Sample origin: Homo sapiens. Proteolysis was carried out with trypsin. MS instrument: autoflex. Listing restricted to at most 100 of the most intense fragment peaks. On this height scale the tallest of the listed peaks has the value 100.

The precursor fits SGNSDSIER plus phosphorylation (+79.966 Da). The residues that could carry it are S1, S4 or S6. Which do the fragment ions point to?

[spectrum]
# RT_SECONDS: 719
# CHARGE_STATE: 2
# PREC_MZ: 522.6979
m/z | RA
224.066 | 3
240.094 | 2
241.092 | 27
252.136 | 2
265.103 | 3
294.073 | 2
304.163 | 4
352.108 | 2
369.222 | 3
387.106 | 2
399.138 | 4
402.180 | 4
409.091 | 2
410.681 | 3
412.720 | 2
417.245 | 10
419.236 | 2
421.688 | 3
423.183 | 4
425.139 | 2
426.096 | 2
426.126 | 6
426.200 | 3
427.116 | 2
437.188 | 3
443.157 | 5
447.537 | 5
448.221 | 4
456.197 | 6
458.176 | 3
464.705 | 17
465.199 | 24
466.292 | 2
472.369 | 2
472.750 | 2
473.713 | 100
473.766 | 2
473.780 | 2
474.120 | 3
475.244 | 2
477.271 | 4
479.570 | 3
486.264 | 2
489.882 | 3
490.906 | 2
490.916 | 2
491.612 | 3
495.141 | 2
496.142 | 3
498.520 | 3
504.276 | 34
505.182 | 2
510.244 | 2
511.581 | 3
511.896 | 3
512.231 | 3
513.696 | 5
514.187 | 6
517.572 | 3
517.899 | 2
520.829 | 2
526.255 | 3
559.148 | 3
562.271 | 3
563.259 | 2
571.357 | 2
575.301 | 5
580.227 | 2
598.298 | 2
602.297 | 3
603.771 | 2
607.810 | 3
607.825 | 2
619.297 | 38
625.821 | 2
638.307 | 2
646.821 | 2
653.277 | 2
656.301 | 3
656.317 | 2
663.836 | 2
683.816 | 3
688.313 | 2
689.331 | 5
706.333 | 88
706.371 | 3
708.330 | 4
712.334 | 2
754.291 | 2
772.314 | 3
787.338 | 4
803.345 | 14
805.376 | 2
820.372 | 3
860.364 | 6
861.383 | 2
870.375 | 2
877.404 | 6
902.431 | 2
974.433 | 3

The ions y6 at 706.333, y7 at 820.372 and y8 at 877.404 fit S1 and not S4. It is S1, and not S6, that fits y4 at 504.276, y5 at 619.297 and y6 at 706.333. Position of the modification: S1. Written out: S[Phospho]GNSDSIER.

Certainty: 99%
Explained peaks:
241.092 b3-H3PO4
304.163 y2
402.180 y7-NH3++
417.245 y3
426.096 b4
443.157 b5-H3PO4
473.713 p-H3PO4++
486.264 y4-H2O
504.276 y4
513.696 p-H2O++
514.187 p-NH3++
619.297 y5
688.313 y6-H2O
706.333 y6
772.314 b8-H3PO4
803.345 y7-NH3
820.372 y7
860.364 y8-NH3
877.404 y8